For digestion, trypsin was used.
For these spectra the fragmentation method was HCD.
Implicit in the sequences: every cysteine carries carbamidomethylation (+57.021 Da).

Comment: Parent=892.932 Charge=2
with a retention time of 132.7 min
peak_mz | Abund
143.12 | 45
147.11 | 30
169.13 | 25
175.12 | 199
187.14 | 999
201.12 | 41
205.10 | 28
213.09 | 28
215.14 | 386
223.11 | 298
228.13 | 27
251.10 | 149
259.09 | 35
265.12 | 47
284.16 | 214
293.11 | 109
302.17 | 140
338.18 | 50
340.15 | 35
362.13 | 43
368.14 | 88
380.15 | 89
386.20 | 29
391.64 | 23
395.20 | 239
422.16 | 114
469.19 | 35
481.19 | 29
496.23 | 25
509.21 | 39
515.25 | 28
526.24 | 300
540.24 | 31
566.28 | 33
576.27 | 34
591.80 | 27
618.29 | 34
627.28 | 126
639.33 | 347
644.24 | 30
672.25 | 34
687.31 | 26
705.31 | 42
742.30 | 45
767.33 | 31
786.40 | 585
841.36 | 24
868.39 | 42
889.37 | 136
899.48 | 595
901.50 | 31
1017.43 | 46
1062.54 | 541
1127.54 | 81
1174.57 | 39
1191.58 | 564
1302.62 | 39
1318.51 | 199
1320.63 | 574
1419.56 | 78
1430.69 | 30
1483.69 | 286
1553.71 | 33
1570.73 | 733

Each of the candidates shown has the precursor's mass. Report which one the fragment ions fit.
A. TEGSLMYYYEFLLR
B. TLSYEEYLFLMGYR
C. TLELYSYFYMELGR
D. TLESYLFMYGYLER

Which one? B, TLSYEEYLFLMGYR.

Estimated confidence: 99%
Peak assignments: a2 187.14, y12 1570.73, y7 899.48, y6 786.40, y10 1320.63, y9 1191.58, y8 1062.54, b2 215.14, y5 639.33, y4 526.24, SY-CO internal 223.11, y11 1483.69, y3 395.20, b3-H2O 284.16, y1 175.12, SY internal 251.10, b3 302.17, YEE internal 422.16, YE internal 293.11, SYE internal 380.15, y2 338.18, YE-CO internal 265.12, SYE-H2O internal 362.13, b6-H2O 705.31, LS internal 201.12, y10-H2O 1302.62, EE internal 259.09, b5-H2O 576.27